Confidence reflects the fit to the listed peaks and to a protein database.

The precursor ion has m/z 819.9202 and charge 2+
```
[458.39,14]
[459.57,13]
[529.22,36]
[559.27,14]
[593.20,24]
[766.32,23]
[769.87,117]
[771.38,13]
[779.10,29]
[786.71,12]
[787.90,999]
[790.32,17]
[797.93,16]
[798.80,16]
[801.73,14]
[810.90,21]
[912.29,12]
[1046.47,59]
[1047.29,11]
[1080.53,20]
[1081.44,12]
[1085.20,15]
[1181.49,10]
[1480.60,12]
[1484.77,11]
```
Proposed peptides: {"[+229.1629]-M[+15.9949]TDAANQSTSVLR": 0.60}
Precursor neutral mass: 1637.826 Da
Annotation: 593.20 is b3, 810.90 is prec-18^2

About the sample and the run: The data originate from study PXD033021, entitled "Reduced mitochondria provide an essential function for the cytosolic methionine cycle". Organism: Paratrimastix pyriformis. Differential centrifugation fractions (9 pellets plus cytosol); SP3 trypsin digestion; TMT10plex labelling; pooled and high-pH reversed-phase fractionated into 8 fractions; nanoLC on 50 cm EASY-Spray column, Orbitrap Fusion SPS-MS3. The sample: material: cells; tmt channels: differential centrifugation subcellular fractions (LOPIT). Digestion: trypsin. The instrument in this experiment was Orbitrap Fusion; ions were fragmented by CID. Fragment masses are of low resolution, good to about 0.5 m/z.